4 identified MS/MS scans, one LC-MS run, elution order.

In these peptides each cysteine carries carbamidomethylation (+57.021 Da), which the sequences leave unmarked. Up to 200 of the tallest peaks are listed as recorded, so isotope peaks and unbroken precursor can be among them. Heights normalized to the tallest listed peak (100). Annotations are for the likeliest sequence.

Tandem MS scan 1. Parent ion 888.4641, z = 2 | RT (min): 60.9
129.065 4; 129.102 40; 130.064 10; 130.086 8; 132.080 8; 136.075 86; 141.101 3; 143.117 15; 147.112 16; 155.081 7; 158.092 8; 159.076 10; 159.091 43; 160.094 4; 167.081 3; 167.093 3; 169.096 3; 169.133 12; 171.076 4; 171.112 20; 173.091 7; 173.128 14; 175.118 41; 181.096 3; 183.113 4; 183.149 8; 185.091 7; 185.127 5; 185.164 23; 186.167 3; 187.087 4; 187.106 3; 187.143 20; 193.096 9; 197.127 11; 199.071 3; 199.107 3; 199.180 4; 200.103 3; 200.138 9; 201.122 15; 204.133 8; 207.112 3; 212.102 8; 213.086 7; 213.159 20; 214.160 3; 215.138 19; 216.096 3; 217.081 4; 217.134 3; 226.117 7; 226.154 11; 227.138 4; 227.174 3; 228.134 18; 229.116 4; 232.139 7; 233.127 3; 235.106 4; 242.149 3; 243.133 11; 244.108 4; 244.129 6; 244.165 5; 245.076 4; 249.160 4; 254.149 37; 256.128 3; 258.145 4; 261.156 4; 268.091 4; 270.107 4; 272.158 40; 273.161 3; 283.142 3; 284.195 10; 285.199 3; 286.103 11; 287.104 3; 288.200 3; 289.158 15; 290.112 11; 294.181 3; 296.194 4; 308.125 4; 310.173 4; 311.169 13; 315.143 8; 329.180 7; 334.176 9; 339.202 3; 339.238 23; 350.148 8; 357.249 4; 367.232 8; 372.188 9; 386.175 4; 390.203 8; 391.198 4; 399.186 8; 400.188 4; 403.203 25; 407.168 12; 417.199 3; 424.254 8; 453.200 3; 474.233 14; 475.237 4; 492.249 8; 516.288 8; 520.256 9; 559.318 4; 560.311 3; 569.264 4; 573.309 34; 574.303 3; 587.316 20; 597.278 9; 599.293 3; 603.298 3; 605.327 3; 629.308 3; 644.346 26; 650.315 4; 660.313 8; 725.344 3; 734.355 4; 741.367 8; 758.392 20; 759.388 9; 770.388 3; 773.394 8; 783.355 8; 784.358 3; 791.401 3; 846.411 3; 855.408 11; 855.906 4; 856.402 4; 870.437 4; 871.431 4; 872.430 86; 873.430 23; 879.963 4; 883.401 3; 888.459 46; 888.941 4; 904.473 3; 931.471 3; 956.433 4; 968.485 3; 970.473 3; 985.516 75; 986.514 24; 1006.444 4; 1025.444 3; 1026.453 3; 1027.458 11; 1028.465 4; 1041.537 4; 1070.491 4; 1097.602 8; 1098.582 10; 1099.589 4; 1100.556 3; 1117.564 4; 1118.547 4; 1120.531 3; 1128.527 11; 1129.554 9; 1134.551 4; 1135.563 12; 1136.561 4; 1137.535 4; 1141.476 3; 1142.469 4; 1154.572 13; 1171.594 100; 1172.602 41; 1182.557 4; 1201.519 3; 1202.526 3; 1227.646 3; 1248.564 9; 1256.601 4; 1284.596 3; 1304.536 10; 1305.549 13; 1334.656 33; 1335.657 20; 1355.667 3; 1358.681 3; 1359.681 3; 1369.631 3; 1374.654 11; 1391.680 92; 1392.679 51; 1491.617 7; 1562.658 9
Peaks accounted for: 129.07 int(AG) | 136.08 immonium Y | 143.12 a2 | 158.09 y1-17 | 159.08 int(GT) | 159.09 immonium W | 160.09 immonium W M+1 | 171.11 b2 | 175.12 y1 | 187.14 int(TI-28) | 197.13 int(TI-18) | 200.14 int(IN-28) | 215.14 int(TI) | 228.13 int(IN) | 232.14 y2 | 242.15 int(AGI) | 244.17 a3 | 254.15 b3-18 | 272.16 b3 | 273.16 b3 M+1 | 289.16 y3 | 329.18 int(GTIG) | 334.18 int(IGY) | 350.15 int(YW) | 367.23 b4-18 | 386.18 y4-17 | 403.20 y4 | 407.17 int(GYW) | 424.25 b5-18 | 516.29 y5 | 520.26 int(IGYW) | 573.31 y6 | 587.32 b6-18 | 605.33 b6 | 644.35 y7 | 741.37 y8-17 | 758.39 y8 | 759.39 y8 M+1 | 773.39 b7-18 | 791.40 b7 | 855.41 y9-17 | 872.43 y9 | 873.43 y9 M+1 | 888.46 prec^2+ | 968.49 y10-17 | 985.52 y10 | 986.51 y10 M+1 | 1154.57 y11-17 | 1171.59 y11 | 1172.60 y11 M+1 | 1334.66 y12 | 1335.66 y12 M+1 | 1374.65 y13-17 | 1391.68 y13 | 1392.68 y13 M+1
Proposed peptide: LGTIGYWINNAGINGGR (confidence 99%)
Calculated mass: 1774.9115 Da | Precursor error: +1.2 ppm | Bond coverage: 15 of 16 | Taxon: Phaeodactylum tricornutum

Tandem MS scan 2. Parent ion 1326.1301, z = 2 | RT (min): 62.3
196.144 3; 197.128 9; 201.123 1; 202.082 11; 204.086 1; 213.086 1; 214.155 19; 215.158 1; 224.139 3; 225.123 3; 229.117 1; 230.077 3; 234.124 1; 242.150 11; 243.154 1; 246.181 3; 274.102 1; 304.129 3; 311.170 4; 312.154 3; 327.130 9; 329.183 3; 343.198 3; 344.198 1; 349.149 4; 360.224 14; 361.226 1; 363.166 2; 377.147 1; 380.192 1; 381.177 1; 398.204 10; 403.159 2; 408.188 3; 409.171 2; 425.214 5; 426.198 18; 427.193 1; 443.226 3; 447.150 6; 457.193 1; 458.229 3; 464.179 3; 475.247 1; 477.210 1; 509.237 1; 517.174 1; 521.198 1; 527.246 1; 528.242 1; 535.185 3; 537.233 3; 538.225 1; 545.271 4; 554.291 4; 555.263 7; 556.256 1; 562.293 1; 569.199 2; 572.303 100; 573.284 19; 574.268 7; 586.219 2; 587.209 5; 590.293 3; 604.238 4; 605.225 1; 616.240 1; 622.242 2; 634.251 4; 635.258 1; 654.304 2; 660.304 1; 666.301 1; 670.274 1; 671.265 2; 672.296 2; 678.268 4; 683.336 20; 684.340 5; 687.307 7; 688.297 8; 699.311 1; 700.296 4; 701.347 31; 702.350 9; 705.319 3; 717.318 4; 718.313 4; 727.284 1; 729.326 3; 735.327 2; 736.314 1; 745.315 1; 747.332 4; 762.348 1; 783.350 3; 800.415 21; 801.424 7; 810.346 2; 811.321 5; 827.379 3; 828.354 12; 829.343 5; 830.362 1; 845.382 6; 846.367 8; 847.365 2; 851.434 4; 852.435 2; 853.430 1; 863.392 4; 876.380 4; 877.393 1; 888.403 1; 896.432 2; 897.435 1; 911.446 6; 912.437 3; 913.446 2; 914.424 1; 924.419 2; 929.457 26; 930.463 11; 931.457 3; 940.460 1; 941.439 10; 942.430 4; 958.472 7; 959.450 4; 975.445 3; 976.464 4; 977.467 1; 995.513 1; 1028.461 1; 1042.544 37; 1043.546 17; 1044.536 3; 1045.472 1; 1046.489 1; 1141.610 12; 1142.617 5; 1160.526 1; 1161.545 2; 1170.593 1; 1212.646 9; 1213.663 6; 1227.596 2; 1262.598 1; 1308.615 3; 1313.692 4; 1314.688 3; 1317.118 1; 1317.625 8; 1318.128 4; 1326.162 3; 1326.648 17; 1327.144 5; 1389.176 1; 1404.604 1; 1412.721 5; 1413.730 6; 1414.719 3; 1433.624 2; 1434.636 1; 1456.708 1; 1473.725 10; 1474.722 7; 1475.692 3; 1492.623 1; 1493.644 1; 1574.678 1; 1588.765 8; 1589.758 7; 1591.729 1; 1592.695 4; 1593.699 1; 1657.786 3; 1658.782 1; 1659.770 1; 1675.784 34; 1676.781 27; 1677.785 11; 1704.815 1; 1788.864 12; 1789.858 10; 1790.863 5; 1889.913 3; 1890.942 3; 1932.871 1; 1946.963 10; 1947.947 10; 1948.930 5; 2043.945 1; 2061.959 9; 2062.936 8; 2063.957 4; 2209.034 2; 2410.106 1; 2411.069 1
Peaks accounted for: 201.12 int(IS) | 202.08 int(SN) | 213.09 int(PD) | 214.16 a2 | 215.16 a2 M+1 | 224.14 b2-18 | 225.12 b2-17 | 229.12 int(EV) | 230.08 int(DN) | 242.15 b2 | 243.15 b2 M+1 | 246.18 y2 | 274.10 int(DGT) | 311.17 b3-18 | 312.15 b3-17 | 327.13 int(PDN) | 329.18 b3 | 343.20 y3-17 | 344.20 y3-17 M+1 | 349.15 int(SNF) | 360.22 y3 | 361.23 y3 M+1 | 377.15 int(NFD) | 425.21 b4-18 | 426.20 b4-17 | 443.23 b4 | 458.23 y4-17 | 464.18 int(SNFD) | 475.25 y4 | 554.29 y5-18 | 572.30 y5 | 590.29 b5 | 683.34 y6-18 | 684.34 y6-18 M+1 | 687.31 b6-18 | 688.30 b6-17 | 701.35 y6 | 702.35 y6 M+1 | 705.32 b6 | 745.32 b7-17 | 762.35 b7 | 800.42 y7 | 801.42 y7 M+1 | 845.38 b8-18 | 846.37 b8-17 | 847.37 b8-17 M+1 | 863.39 b8 | 911.45 y8-18 | 912.44 y8-17 | 913.45 y8-17 M+1 | 929.46 y8 | 930.46 y8 M+1 | 958.47 b9-18 | 959.45 b9-17 | 976.46 b9 | 977.47 b9 M+1 | 1042.54 y9 | 1043.55 y9 M+1 | 1046.49 b10-17 | 1141.61 y10 | 1142.62 y10 M+1 | 1160.53 b11-18 | 1212.65 y11 | 1313.69 y12 | 1314.69 y12 M+1 | 1317.12 prec-18^2+ | 1317.63 prec-17^2+ | 1318.13 prec-17^2+ M+1 | 1456.71 y13-17 | 1473.73 y13 | 1474.72 y13 M+1 | 1492.62 b14-18 | 1588.77 y14 | 1589.76 y14 M+1 | 1592.70 b15-17 | 1593.70 b15-17 M+1 | 1657.79 y15-18 | 1658.78 y15-18 M+1 | 1675.78 y15 | 1676.78 y15 M+1 | 1677.79 y15 M+2 | 1788.86 y16 | 1789.86 y16 M+1 | 1790.86 y16 M+2 | 1889.91 y17 | 2043.95 y19-18 | 2061.96 y19 | 2062.94 b19-17 | 2063.96 b19-17 M+1 | 2209.03 y20 | 2410.11 y22
Proposed peptide: QISNFDGTISDCTAVLEVEPDNVK (confidence 99%)
Calculated mass: 2650.2432 Da | Precursor error: +0.9 ppm | Bond coverage: 21 of 23 | Taxon: Phaeodactylum tricornutum

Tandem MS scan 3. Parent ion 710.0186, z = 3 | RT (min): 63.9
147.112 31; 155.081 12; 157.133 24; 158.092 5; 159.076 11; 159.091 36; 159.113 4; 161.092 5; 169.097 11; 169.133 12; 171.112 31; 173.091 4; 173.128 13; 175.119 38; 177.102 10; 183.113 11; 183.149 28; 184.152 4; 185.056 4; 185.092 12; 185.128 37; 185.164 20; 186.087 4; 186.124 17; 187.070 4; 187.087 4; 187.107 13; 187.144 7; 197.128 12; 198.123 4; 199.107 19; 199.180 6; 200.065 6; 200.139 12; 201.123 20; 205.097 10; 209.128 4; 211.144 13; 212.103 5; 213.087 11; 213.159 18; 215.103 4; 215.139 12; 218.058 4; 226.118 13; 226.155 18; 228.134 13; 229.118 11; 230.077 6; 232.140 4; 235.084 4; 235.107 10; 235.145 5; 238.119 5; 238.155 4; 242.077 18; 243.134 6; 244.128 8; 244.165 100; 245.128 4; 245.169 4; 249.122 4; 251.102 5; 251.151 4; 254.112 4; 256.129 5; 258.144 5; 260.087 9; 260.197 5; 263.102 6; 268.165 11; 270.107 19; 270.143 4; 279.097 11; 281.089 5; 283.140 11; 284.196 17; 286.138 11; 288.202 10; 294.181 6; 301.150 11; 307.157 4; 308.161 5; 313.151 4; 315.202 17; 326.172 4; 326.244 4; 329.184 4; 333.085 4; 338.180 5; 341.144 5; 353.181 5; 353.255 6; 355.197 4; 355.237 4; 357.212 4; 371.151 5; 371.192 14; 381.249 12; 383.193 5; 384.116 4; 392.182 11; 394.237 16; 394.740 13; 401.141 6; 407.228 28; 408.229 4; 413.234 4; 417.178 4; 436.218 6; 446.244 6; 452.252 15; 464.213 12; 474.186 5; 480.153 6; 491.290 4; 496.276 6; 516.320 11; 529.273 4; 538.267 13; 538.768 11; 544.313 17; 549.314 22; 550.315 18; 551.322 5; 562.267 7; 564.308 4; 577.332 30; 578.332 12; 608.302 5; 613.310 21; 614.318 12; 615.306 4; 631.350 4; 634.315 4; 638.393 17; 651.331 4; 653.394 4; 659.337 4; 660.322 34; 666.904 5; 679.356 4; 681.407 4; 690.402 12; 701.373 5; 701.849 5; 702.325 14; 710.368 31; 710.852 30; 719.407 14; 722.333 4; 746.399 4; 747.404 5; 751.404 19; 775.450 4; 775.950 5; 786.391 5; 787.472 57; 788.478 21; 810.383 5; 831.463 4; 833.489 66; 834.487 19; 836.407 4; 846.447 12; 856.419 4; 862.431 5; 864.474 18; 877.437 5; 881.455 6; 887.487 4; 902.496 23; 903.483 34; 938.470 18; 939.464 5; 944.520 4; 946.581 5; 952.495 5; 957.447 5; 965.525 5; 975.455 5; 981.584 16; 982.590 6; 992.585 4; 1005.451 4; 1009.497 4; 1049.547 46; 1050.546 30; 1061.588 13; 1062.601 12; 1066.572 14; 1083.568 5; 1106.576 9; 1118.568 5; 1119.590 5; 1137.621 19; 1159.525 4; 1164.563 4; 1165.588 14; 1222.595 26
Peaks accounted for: 147.11 y1 | 169.10 b2-17 | 186.12 b2 | 226.16 y2-18 | 244.17 y2 | 245.17 y2 M+1 | 268.17 int(PIG) | 283.14 b3-18 | 284.20 int(ILG) | 286.14 int(LGD) | 301.15 b3 | 326.17 int(DPI) | 333.09 int(GDC) | 381.25 int(PIGL) | 383.19 int(DPIG) | 392.18 int(DYI) | 394.24 y7^2+ | 394.74 y7^2+ M+1 | 407.23 y3 | 408.23 y3 M+1 | 417.18 int(GFDP) | 436.22 a4 | 464.21 b4 | 480.15 int(DCGF) | 544.31 int(PIGLY) | 577.33 y5 | 578.33 y5 M+1 | 719.41 a7 | 747.40 b7 | 787.47 y7 | 788.48 y7 M+1 | 862.43 b8 | 902.50 y8 | 1106.58 y10
Proposed peptide: GKDYILGDCGFDPIGLYPK (confidence 99%)
Calculated mass: 2127.0347 Da | Precursor error: -0.3 ppm | Bond coverage: 12 of 18 | Taxon: Phaeodactylum tricornutum
Looks chimeric with: TPGDFGWTLMAPK, charge 2, m/z 710.85; its peaks: 199.11 b2 | 256.13 b3 | 315.20 y3 | 446.24 y4 | 846.45 y7 | 975.46 b9 | 1050.55 y9 | 1222.60 y11

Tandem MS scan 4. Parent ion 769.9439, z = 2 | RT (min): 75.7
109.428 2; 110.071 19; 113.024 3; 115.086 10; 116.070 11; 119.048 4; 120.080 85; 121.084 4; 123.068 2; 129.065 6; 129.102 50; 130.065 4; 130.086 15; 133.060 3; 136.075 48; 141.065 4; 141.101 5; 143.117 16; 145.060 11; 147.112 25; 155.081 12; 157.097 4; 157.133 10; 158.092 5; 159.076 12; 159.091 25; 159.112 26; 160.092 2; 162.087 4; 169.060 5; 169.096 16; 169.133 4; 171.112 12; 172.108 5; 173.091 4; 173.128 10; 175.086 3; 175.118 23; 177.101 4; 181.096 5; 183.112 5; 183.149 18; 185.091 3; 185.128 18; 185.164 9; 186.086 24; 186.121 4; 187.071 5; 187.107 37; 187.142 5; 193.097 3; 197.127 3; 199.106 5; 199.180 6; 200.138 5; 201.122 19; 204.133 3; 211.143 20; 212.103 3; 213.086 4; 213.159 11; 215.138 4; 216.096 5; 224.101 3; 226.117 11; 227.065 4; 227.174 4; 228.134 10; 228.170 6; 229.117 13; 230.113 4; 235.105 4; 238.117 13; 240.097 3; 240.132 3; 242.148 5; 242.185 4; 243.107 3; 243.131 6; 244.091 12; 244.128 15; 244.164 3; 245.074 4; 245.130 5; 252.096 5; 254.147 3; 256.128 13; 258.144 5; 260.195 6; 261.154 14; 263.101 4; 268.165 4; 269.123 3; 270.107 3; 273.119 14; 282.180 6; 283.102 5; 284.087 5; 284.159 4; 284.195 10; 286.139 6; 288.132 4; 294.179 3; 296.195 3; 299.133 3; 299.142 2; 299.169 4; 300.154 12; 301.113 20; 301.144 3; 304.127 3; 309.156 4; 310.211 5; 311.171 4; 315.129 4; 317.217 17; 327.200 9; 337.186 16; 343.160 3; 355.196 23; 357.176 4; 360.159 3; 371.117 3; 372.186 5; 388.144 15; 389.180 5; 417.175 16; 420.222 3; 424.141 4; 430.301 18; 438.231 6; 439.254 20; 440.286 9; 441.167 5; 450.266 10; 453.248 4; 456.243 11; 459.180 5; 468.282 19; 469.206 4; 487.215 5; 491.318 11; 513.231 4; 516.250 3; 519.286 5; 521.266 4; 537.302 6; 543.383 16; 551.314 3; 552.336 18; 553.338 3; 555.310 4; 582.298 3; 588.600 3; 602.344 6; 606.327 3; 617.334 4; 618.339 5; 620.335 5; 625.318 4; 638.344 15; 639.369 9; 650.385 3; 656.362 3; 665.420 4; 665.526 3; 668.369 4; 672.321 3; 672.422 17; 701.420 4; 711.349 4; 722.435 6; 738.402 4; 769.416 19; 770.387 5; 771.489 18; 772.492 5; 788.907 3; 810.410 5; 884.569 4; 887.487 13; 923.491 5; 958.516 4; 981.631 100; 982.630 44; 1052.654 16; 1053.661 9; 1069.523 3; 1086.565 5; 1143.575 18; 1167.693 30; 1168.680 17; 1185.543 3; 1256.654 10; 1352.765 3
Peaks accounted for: 129.10 y1-18 | 130.09 y1-17 | 147.11 y1 | 159.11 a2 | 169.10 b2-18 | 187.11 b2 | 226.12 b3-18 | 242.19 y2-18 | 244.13 b3 | 245.13 b3 M+1 | 260.20 y2 | 273.12 int(SGQ) | 282.18 int(APL) | 284.20 int(LLG) | 301.11 int(GQD) | 310.21 int(PLV) | 315.13 int(QDA) | 317.22 y3 | 372.19 b4 | 388.14 int(SGQD) | 430.30 y4 | 439.25 int(PLVE) | 469.21 b5-18 | 487.22 b5 | 491.32 y9^2+ | 543.38 y5 | 552.34 int(PLVEL) | 553.34 int(PLVEL) M+1 | 639.37 y12-18^2+ | 665.42 int(PLVELL) | 668.37 y13-17^2+ | 672.42 y6 | 884.57 y8 | 981.63 y9 | 982.63 y9 M+1 | 1167.69 y11 | 1352.77 y13
Proposed peptide: VSGQDAPLVELLGLK (confidence 99%)
Calculated mass: 1537.8716 Da | Precursor error: +1.1 ppm | Bond coverage: 12 of 14 | Taxon: Phaeodactylum tricornutum

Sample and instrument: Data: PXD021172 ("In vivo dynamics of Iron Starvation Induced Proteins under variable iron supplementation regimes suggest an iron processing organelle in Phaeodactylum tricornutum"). The origin of the sample is Phaeodactylum tricornutum. Sample details: material: cells. Proteins were cut into peptides with trypsin. MS/MS acquired on Q Exactive Plus.